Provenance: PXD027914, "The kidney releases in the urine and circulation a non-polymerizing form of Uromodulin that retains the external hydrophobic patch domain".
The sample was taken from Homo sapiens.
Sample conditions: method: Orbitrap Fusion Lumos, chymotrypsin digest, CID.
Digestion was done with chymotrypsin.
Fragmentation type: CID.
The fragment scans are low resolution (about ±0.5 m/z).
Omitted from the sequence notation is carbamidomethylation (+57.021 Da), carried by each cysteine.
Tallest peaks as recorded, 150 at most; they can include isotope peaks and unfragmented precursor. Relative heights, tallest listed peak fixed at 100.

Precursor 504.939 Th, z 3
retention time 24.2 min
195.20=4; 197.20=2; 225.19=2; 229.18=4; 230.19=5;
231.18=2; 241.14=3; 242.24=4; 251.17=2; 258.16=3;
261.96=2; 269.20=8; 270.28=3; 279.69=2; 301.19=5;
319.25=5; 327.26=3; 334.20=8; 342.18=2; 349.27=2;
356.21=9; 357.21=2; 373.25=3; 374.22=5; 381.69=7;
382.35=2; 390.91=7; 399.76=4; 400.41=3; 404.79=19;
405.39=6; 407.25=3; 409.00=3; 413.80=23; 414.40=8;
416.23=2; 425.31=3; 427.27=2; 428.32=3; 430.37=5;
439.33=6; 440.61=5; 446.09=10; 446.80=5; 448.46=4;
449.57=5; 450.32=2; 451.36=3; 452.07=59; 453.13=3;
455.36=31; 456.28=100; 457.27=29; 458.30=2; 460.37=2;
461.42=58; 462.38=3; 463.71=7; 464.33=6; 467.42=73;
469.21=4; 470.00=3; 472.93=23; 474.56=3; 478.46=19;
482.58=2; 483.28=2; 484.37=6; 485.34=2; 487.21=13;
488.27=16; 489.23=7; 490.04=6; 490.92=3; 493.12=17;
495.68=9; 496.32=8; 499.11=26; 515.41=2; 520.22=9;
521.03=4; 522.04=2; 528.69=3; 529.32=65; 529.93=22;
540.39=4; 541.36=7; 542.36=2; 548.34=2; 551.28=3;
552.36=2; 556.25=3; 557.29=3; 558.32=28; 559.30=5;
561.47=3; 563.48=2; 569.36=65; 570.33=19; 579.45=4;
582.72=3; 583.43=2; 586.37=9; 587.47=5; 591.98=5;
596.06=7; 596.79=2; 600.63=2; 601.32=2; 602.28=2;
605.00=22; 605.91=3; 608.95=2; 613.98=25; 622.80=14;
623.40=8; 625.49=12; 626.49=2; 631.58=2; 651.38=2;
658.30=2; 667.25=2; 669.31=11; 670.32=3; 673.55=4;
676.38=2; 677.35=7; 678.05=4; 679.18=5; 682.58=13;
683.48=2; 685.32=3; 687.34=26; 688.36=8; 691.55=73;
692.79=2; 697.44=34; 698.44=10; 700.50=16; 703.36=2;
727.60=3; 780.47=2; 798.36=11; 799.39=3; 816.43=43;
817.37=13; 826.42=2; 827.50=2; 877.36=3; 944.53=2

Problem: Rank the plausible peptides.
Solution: RIGEIKEETTSHL - 99%

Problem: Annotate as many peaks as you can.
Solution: 456.28 -> b4+, 691.55 -> b12++, 569.36 -> b5+, 461.42 -> b12+++, 816.43 -> y7+, 697.44 -> b6+, 457.27 -> y4+, 558.32 -> y5+, 687.34 -> y6+, 499.11 -> parent-H2O+++, 613.98 -> b11-H2O++ or y11-NH3++, 413.80 -> b7++, 472.93 -> y8++, 478.46 -> b8++, 404.79 -> b7-H2O++, 570.33 -> b5+ isotope, 622.80 -> b11++ or y11++, 817.37 -> y7+ isotope, 682.58 -> b12-H2O++, 798.36 -> y7-H2O+, 698.44 -> b6+ isotope, 356.21 -> y3+, 269.20 -> y2+, 688.36 -> y6+ isotope, 559.30 -> y5+ isotope, 242.24 -> a2+, 799.39 -> y7-H2O+ isotope, 327.26 -> b3+, 458.30 -> y4+ isotope, 944.53 -> y8+, 357.21 -> y3+ isotope

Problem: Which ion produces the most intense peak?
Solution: m/z 456.28 is labelled b4+, which refers to the first 4 residues (RIGE), charge 1+.

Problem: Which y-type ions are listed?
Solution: y2, y3, y4, y5, y6, y7 and y8.

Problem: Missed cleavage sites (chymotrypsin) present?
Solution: None present.